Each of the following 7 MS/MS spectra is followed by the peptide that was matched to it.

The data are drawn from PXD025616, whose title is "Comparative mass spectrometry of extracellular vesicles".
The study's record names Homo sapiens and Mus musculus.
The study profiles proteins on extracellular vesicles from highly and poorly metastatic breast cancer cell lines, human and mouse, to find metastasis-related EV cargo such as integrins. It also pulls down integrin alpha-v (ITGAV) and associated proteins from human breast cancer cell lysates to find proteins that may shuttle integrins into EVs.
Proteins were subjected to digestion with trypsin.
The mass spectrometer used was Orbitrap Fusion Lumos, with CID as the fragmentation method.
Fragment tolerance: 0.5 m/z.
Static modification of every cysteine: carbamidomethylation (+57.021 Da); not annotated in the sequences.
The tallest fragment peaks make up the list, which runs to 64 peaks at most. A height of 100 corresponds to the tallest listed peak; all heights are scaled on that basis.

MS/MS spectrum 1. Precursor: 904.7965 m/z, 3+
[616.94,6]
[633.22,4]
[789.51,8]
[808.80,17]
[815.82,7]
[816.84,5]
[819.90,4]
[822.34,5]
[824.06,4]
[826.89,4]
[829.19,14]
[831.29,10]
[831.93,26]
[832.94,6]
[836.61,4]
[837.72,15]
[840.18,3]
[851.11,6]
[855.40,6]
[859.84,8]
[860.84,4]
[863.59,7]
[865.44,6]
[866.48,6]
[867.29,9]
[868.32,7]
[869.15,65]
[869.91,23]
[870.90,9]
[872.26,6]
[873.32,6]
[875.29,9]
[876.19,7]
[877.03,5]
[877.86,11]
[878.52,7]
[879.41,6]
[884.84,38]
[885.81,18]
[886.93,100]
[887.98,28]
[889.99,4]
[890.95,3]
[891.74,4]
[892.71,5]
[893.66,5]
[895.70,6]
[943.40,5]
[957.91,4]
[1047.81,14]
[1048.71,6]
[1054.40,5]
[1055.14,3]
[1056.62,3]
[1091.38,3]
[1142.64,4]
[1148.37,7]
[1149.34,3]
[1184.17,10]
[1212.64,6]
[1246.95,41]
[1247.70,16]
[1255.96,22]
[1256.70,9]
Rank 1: GSAITGPVAKECADLWPRIASNAGSIA
Chance of being right: 0.90
Formula: C117H190N34O38S; Calculated monoisotopic mass: 2711.3701 Da; Cleavages seen: 6 of 26; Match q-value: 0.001
Explained peaks:
[616.94,6] unassigned
[633.22,4] unassigned
[789.51,8] unassigned
[808.80,17] b24+++
[815.82,7] unassigned
[816.84,5] unassigned
[819.90,4] unassigned
[822.34,5] unassigned
[824.06,4] unassigned
[826.89,4] unassigned
[829.19,14] b16++
[831.29,10] unassigned
[831.93,26] unassigned
[832.94,6] unassigned
[836.61,4] unassigned
[837.72,15] b25+++
[840.18,3] unassigned
[851.11,6] unassigned
[855.40,6] unassigned
[859.84,8] unassigned
[860.84,4] unassigned
[863.59,7] unassigned
[865.44,6] unassigned
[866.48,6] unassigned
[867.29,9] unassigned
[868.32,7] unassigned
[869.15,65] unassigned
[869.91,23] unassigned
[870.90,9] unassigned
[872.26,6] unassigned
[873.32,6] unassigned
[875.29,9] b26+++
[876.19,7] unassigned
[877.03,5] unassigned
[877.86,11] b17++
[878.52,7] unassigned
[879.41,6] unassigned
[884.84,38] unassigned
[885.81,18] unassigned
[886.93,100] unassigned
[887.98,28] unassigned
[889.99,4] unassigned
[890.95,3] unassigned
[891.74,4] unassigned
[892.71,5] unassigned
[893.66,5] unassigned
[895.70,6] unassigned
[943.40,5] unassigned
[957.91,4] unassigned
[1047.81,14] b20++
[1048.71,6] unassigned
[1054.40,5] unassigned
[1055.14,3] unassigned
[1056.62,3] y11
[1091.38,3] unassigned
[1142.64,4] unassigned
[1148.37,7] unassigned
[1149.34,3] unassigned
[1184.17,10] unassigned
[1212.64,6] unassigned
[1246.95,41] b25-H2O++
[1247.70,16] unassigned
[1255.96,22] b25++
[1256.70,9] unassigned

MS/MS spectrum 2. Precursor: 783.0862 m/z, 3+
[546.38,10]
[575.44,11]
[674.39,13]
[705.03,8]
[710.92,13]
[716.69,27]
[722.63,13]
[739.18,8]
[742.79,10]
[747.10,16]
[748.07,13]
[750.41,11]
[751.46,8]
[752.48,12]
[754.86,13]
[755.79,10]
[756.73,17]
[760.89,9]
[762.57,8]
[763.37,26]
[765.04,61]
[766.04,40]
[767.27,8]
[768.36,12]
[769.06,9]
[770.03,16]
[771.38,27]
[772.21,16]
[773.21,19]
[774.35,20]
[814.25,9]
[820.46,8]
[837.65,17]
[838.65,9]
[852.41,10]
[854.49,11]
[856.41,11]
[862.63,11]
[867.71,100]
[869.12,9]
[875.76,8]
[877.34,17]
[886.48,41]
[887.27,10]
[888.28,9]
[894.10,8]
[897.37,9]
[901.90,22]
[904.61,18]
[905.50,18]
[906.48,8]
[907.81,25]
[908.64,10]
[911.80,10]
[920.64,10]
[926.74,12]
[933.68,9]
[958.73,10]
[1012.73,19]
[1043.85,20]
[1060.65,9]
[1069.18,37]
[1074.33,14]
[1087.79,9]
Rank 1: VTPSSKIVGDLAQFMVQNGLSR
Chance of being right: 0.90
Formula: C102H171N29O32S; Calculated monoisotopic mass: 2346.2366 Da; Cleavages seen: 6 of 21; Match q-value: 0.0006
Explained peaks:
[546.38,10] y5
[575.44,11] unassigned
[674.39,13] y6
[705.03,8] unassigned
[710.92,13] unassigned
[716.69,27] unassigned
[722.63,13] b14++
[739.18,8] unassigned
[742.79,10] unassigned
[747.10,16] unassigned
[748.07,13] unassigned
[750.41,11] unassigned
[751.46,8] unassigned
[752.48,12] unassigned
[754.86,13] unassigned
[755.79,10] unassigned
[756.73,17] unassigned
[760.89,9] unassigned
[762.57,8] unassigned
[763.37,26] unassigned
[765.04,61] unassigned
[766.04,40] unassigned
[767.27,8] unassigned
[768.36,12] y14++
[769.06,9] unassigned
[770.03,16] unassigned
[771.38,27] unassigned
[772.21,16] unassigned
[773.21,19] unassigned
[774.35,20] unassigned
[814.25,9] unassigned
[820.46,8] unassigned
[837.65,17] b16++
[838.65,9] unassigned
[852.41,10] unassigned
[854.49,11] unassigned
[856.41,11] unassigned
[862.63,11] unassigned
[867.71,100] unassigned
[869.12,9] unassigned
[875.76,8] unassigned
[877.34,17] unassigned
[886.48,41] y8-H2O
[887.27,10] unassigned
[888.28,9] unassigned
[894.10,8] unassigned
[897.37,9] unassigned
[901.90,22] unassigned
[904.61,18] y8
[905.50,18] unassigned
[906.48,8] unassigned
[907.81,25] unassigned
[908.64,10] unassigned
[911.80,10] unassigned
[920.64,10] unassigned
[926.74,12] unassigned
[933.68,9] unassigned
[958.73,10] b18++
[1012.73,19] unassigned
[1043.85,20] unassigned
[1060.65,9] unassigned
[1069.18,37] unassigned
[1074.33,14] y20++
[1087.79,9] unassigned

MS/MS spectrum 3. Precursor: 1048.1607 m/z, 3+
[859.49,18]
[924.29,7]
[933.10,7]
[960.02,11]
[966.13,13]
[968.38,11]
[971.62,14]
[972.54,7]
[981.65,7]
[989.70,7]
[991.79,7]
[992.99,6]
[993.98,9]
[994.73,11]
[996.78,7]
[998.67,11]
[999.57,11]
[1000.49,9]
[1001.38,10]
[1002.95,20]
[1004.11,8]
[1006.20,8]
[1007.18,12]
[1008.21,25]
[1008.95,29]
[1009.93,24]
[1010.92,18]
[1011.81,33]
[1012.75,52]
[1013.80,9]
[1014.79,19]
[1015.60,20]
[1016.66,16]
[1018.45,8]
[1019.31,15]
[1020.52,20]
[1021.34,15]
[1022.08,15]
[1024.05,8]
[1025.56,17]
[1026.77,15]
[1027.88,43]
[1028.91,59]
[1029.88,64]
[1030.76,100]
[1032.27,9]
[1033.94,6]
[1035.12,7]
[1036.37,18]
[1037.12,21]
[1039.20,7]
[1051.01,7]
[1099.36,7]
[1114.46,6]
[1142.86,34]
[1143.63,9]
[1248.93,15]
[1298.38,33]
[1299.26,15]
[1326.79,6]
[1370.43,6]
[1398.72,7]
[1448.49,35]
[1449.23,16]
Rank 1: LSNTGEYESQRFRASSQSAPSPDVGSGVQT
Chance of being right: 0.90
Formula: C130H204N40O51; Calculated monoisotopic mass: 3141.4599 Da; Cleavages seen: 8 of 29; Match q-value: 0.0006
Explained peaks:
[859.49,18] y9
[924.29,7] unassigned
[933.10,7] unassigned
[960.02,11] unassigned
[966.13,13] unassigned
[968.38,11] unassigned
[971.62,14] b17++
[972.54,7] unassigned
[981.65,7] unassigned
[989.70,7] unassigned
[991.79,7] unassigned
[992.99,6] unassigned
[993.98,9] unassigned
[994.73,11] unassigned
[996.78,7] unassigned
[998.67,11] unassigned
[999.57,11] unassigned
[1000.49,9] unassigned
[1001.38,10] unassigned
[1002.95,20] unassigned
[1004.11,8] unassigned
[1006.20,8] unassigned
[1007.18,12] unassigned
[1008.21,25] unassigned
[1008.95,29] unassigned
[1009.93,24] unassigned
[1010.92,18] unassigned
[1011.81,33] unassigned
[1012.75,52] unassigned
[1013.80,9] unassigned
[1014.79,19] unassigned
[1015.60,20] unassigned
[1016.66,16] unassigned
[1018.45,8] unassigned
[1019.31,15] unassigned
[1020.52,20] unassigned
[1021.34,15] unassigned
[1022.08,15] unassigned
[1024.05,8] unassigned
[1025.56,17] unassigned
[1026.77,15] unassigned
[1027.88,43] unassigned
[1028.91,59] unassigned
[1029.88,64] unassigned
[1030.76,100] unassigned
[1032.27,9] unassigned
[1033.94,6] unassigned
[1035.12,7] unassigned
[1036.37,18] unassigned
[1037.12,21] unassigned
[1039.20,7] unassigned
[1051.01,7] unassigned
[1099.36,7] b20++
[1114.46,6] y12
[1142.86,34] b21++
[1143.63,9] unassigned
[1248.93,15] b23++
[1298.38,33] b24++
[1299.26,15] unassigned
[1326.79,6] unassigned
[1370.43,6] b26++
[1398.72,7] unassigned
[1448.49,35] b28++
[1449.23,16] unassigned

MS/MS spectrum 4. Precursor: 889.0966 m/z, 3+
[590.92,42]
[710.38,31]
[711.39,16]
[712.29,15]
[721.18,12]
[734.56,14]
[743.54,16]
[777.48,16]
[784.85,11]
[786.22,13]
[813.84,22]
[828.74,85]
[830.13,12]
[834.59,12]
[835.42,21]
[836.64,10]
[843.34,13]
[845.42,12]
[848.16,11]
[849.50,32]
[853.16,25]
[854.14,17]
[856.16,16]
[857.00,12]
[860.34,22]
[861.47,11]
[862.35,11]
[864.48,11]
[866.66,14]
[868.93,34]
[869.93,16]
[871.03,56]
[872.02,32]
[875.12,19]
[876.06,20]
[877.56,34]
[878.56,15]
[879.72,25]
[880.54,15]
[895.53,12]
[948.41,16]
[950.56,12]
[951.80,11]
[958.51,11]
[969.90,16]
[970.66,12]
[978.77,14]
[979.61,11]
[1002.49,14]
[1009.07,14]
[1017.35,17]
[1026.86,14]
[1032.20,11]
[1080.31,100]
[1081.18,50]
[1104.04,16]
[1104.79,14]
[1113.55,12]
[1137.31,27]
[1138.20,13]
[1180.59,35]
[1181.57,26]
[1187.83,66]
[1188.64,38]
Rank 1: YQTNPCIGYKLFPNCVPSFGFR
Chance of being right: 0.99
Formula: C123H177N31O32S2; Calculated monoisotopic mass: 2664.2617 Da; Cleavages seen: 9 of 21; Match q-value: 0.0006
Explained peaks:
[590.92,42] y10++
[710.38,31] y6
[711.39,16] y6 13C
[712.29,15] unassigned
[721.18,12] y12++
[734.56,14] unassigned
[743.54,16] b12++
[777.48,16] unassigned
[784.85,11] y13++
[786.22,13] unassigned
[813.84,22] unassigned
[828.74,85] unassigned
[830.13,12] unassigned
[834.59,12] unassigned
[835.42,21] unassigned
[836.64,10] unassigned
[843.34,13] unassigned
[845.42,12] unassigned
[848.16,11] unassigned
[849.50,32] unassigned
[853.16,25] unassigned
[854.14,17] unassigned
[856.16,16] unassigned
[857.00,12] unassigned
[860.34,22] b7-NH3
[861.47,11] b7-NH3 13C
[862.35,11] unassigned
[864.48,11] unassigned
[866.66,14] y14++
[868.93,34] unassigned
[869.93,16] unassigned
[871.03,56] unassigned
[872.02,32] unassigned
[875.12,19] unassigned
[876.06,20] unassigned
[877.56,34] b7
[878.56,15] b7 13C
[879.72,25] unassigned
[880.54,15] unassigned
[895.53,12] unassigned
[948.41,16] unassigned
[950.56,12] unassigned
[951.80,11] unassigned
[958.51,11] unassigned
[969.90,16] unassigned
[970.66,12] unassigned
[978.77,14] b16++
[979.61,11] unassigned
[1002.49,14] unassigned
[1009.07,14] unassigned
[1017.35,17] unassigned
[1026.86,14] unassigned
[1032.20,11] unassigned
[1080.31,100] y18++
[1081.18,50] unassigned
[1104.04,16] unassigned
[1104.79,14] unassigned
[1113.55,12] unassigned
[1137.31,27] y19++
[1138.20,13] unassigned
[1180.59,35] y10
[1181.57,26] y10 13C
[1187.83,66] y20++
[1188.64,38] unassigned

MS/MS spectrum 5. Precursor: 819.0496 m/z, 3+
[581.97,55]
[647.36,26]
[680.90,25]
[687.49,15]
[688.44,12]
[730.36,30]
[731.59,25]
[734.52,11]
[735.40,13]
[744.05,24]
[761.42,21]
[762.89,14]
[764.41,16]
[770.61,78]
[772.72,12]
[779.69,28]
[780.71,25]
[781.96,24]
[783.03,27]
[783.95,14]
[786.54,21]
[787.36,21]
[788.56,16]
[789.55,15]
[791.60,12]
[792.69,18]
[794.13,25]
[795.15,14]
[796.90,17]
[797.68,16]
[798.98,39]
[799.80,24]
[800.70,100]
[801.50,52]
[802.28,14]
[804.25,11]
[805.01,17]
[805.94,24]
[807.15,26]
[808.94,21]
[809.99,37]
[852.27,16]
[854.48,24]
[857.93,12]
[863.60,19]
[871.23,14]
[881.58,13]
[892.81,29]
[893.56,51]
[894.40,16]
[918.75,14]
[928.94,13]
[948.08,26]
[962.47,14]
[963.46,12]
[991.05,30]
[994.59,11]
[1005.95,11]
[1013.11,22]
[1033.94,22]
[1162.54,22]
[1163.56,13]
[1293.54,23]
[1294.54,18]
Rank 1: ADAKAYSDPSTGEPATYGELQQR
Chance of being right: 0.90
Formula: C104H159N29O40; Calculated monoisotopic mass: 2454.1299 Da; Cleavages seen: 6 of 22; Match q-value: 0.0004
Explained peaks:
[581.97,55] y10++
[647.36,26] b13++
[680.90,25] unassigned
[687.49,15] unassigned
[688.44,12] unassigned
[730.36,30] y6
[731.59,25] unassigned
[734.52,11] unassigned
[735.40,13] unassigned
[744.05,24] unassigned
[761.42,21] unassigned
[762.89,14] unassigned
[764.41,16] unassigned
[770.61,78] unassigned
[772.72,12] unassigned
[779.69,28] unassigned
[780.71,25] unassigned
[781.96,24] unassigned
[783.03,27] unassigned
[783.95,14] unassigned
[786.54,21] unassigned
[787.36,21] unassigned
[788.56,16] unassigned
[789.55,15] unassigned
[791.60,12] unassigned
[792.69,18] unassigned
[794.13,25] unassigned
[795.15,14] unassigned
[796.90,17] unassigned
[797.68,16] unassigned
[798.98,39] unassigned
[799.80,24] unassigned
[800.70,100] unassigned
[801.50,52] unassigned
[802.28,14] unassigned
[804.25,11] unassigned
[805.01,17] unassigned
[805.94,24] unassigned
[807.15,26] unassigned
[808.94,21] unassigned
[809.99,37] unassigned
[852.27,16] unassigned
[854.48,24] unassigned
[857.93,12] unassigned
[863.60,19] b17++
[871.23,14] unassigned
[881.58,13] unassigned
[892.81,29] unassigned
[893.56,51] y7
[894.40,16] y7 13C
[918.75,14] y17++
[928.94,13] unassigned
[948.08,26] unassigned
[962.47,14] unassigned
[963.46,12] unassigned
[991.05,30] y18-H2O++
[994.59,11] y8
[1005.95,11] unassigned
[1013.11,22] b20++
[1033.94,22] unassigned
[1162.54,22] y10
[1163.56,13] y10 13C
[1293.54,23] b13
[1294.54,18] b13 13C

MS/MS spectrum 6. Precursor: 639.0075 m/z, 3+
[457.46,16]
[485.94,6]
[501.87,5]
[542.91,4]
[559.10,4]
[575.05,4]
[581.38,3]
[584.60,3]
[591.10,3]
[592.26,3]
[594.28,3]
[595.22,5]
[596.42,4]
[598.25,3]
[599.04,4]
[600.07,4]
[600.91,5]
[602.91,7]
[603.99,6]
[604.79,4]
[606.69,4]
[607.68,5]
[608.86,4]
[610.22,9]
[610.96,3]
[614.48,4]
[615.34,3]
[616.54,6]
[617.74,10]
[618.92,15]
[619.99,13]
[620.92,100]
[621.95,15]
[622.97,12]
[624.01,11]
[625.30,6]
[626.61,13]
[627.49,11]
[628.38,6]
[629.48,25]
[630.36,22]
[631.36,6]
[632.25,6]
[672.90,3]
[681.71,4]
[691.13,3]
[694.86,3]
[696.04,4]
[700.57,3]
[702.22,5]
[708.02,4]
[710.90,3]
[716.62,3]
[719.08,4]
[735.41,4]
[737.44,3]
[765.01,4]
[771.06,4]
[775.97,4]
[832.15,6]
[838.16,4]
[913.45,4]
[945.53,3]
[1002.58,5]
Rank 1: AATKQAGGFLGPPPPSGKFS
Chance of being right: 0.99
Formula: C88H135N23O25; Calculated monoisotopic mass: 1913.9999 Da; Cleavages seen: 2 of 19; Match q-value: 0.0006
Explained peaks:
[457.46,16] y9++
[485.94,6] unassigned
[501.87,5] unassigned
[542.91,4] unassigned
[559.10,4] unassigned
[575.05,4] unassigned
[581.38,3] unassigned
[584.60,3] unassigned
[591.10,3] unassigned
[592.26,3] unassigned
[594.28,3] unassigned
[595.22,5] unassigned
[596.42,4] unassigned
[598.25,3] unassigned
[599.04,4] unassigned
[600.07,4] unassigned
[600.91,5] unassigned
[602.91,7] unassigned
[603.99,6] unassigned
[604.79,4] unassigned
[606.69,4] unassigned
[607.68,5] unassigned
[608.86,4] unassigned
[610.22,9] b7-H2O
[610.96,3] unassigned
[614.48,4] unassigned
[615.34,3] unassigned
[616.54,6] unassigned
[617.74,10] unassigned
[618.92,15] unassigned
[619.99,13] unassigned
[620.92,100] unassigned
[621.95,15] unassigned
[622.97,12] unassigned
[624.01,11] unassigned
[625.30,6] unassigned
[626.61,13] unassigned
[627.49,11] unassigned
[628.38,6] unassigned
[629.48,25] unassigned
[630.36,22] unassigned
[631.36,6] unassigned
[632.25,6] unassigned
[672.90,3] unassigned
[681.71,4] unassigned
[691.13,3] unassigned
[694.86,3] unassigned
[696.04,4] unassigned
[700.57,3] unassigned
[702.22,5] unassigned
[708.02,4] unassigned
[710.90,3] unassigned
[716.62,3] unassigned
[719.08,4] unassigned
[735.41,4] unassigned
[737.44,3] unassigned
[765.01,4] unassigned
[771.06,4] unassigned
[775.97,4] unassigned
[832.15,6] unassigned
[838.16,4] unassigned
[913.45,4] unassigned
[945.53,3] b10
[1002.58,5] b11

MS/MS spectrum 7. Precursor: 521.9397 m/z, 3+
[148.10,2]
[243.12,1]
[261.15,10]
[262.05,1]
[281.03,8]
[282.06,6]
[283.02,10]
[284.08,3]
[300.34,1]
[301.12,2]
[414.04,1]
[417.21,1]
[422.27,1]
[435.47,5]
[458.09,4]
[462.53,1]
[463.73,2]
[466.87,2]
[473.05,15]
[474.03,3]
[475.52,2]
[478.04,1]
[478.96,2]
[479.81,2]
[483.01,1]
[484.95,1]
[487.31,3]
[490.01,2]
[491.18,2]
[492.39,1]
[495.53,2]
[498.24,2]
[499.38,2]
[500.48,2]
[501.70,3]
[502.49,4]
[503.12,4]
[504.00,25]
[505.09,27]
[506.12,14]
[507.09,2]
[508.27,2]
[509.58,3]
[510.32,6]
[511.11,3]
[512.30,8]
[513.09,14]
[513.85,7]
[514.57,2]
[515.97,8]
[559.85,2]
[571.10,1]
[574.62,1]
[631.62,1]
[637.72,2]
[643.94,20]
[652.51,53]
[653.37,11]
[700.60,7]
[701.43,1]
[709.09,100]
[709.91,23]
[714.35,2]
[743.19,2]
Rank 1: TSKKITIADCGQLE
Chance of being right: 0.90
Formula: C65H114N18O24S; Calculated monoisotopic mass: 1562.7974 Da; Cleavages seen: 3 of 13; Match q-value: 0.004
Explained peaks:
[148.10,2] unassigned
[243.12,1] unassigned
[261.15,10] y2
[262.05,1] unassigned
[281.03,8] unassigned
[282.06,6] unassigned
[283.02,10] unassigned
[284.08,3] unassigned
[300.34,1] unassigned
[301.12,2] unassigned
[414.04,1] unassigned
[417.21,1] unassigned
[422.27,1] unassigned
[435.47,5] unassigned
[458.09,4] unassigned
[462.53,1] unassigned
[463.73,2] unassigned
[466.87,2] unassigned
[473.05,15] b13+++
[474.03,3] unassigned
[475.52,2] unassigned
[478.04,1] unassigned
[478.96,2] unassigned
[479.81,2] b9++
[483.01,1] unassigned
[484.95,1] unassigned
[487.31,3] unassigned
[490.01,2] unassigned
[491.18,2] unassigned
[492.39,1] unassigned
[495.53,2] unassigned
[498.24,2] unassigned
[499.38,2] unassigned
[500.48,2] unassigned
[501.70,3] unassigned
[502.49,4] unassigned
[503.12,4] unassigned
[504.00,25] unassigned
[505.09,27] unassigned
[506.12,14] unassigned
[507.09,2] unassigned
[508.27,2] unassigned
[509.58,3] unassigned
[510.32,6] unassigned
[511.11,3] unassigned
[512.30,8] unassigned
[513.09,14] unassigned
[513.85,7] unassigned
[514.57,2] unassigned
[515.97,8] unassigned
[559.85,2] unassigned
[571.10,1] unassigned
[574.62,1] unassigned
[631.62,1] unassigned
[637.72,2] unassigned
[643.94,20] unassigned
[652.51,53] b12++
[653.37,11] unassigned
[700.60,7] unassigned
[701.43,1] unassigned
[709.09,100] b13++
[709.91,23] unassigned
[714.35,2] unassigned
[743.19,2] unassigned